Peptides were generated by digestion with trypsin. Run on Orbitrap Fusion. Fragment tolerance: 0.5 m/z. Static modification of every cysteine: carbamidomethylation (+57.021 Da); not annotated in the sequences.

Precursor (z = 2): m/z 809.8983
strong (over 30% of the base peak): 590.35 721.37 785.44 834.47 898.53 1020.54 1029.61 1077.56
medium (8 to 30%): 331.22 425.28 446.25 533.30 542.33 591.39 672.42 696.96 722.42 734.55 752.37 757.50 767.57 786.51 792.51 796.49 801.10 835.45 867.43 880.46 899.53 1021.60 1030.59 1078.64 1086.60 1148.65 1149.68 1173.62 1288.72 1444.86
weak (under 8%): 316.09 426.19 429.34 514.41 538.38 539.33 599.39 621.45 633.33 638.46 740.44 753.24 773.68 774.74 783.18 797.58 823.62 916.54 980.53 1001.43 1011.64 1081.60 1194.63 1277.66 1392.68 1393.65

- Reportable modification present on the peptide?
  None.

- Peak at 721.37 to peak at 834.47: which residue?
  The difference is 113.10, which corresponds to leucine or isoleucine (L/I), residue mass 113.08.

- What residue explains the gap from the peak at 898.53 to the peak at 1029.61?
  Gap of 131.08 observed, consistent with residue mass 131.04 for methionine (M).

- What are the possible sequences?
  LLDEAGWIMGSDGVR (99%)

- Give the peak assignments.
  y3	331.22
y4	446.25
y5	533.30
y6	590.35
y7	721.37
y8	834.47
y9	1020.54
y10	1077.56
y10++	539.33
y11	1148.65
y12	1277.66
y13	1392.68
y13++	696.96
b5	542.33
b6	599.39
b7	785.44
b8	898.53
b9	1029.61
b10	1086.60
b11	1173.62
b12	1288.72
b14	1444.86
y4-NH3	429.34
b8-H2O	880.46
b9-H2O	1011.64
a5	514.41
p-H2O++	801.10
y6 iso1	591.39
y7 iso1	722.42
b7 iso1	786.51
y8 iso1	835.45
b8 iso1	899.53
y9 iso1	1021.60
b9 iso1	1030.59
y10 iso1	1078.64
y11 iso1	1149.68
y13 iso1	1393.65

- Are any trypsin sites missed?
  Zero.